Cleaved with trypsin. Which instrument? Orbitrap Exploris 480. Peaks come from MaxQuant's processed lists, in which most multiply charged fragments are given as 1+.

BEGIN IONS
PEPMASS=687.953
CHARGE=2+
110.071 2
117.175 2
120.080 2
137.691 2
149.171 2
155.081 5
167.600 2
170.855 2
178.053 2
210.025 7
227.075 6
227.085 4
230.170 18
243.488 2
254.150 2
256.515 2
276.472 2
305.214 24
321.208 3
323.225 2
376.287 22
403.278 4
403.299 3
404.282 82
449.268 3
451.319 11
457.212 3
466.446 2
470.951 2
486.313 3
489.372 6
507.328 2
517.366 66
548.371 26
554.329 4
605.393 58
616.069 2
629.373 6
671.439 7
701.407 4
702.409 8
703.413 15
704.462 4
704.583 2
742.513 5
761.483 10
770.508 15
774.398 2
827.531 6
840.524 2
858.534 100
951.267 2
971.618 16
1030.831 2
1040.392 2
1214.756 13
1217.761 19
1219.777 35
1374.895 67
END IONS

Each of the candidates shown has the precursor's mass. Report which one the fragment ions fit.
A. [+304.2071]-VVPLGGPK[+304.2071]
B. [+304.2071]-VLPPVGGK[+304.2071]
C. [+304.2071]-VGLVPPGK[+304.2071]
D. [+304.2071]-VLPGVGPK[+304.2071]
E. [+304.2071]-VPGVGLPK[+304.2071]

D fits best.

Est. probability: 0.99
Labelled peaks:
| m/z | ion |
|---|---|
| 155.081 | internal-PG |
| 254.150 | internal-PGV |
| 305.214 | intact tag |
| 376.287 | a1 |
| 404.282 | b1 |
| 451.319 | y1 |
| 486.313 | y7++ |
| 489.372 | a2 |
| 517.366 | b2 |
| 548.371 | y2 |
| 605.393 | y3 |
| 671.439 | b4 |
| 704.462 | y4 |
| 742.513 | a5 |
| 761.483 | y5 |
| 770.508 | b5 |
| 827.531 | b6 |
| 858.534 | y6 |
| 971.618 | y7 |
| 1374.895 | precursor |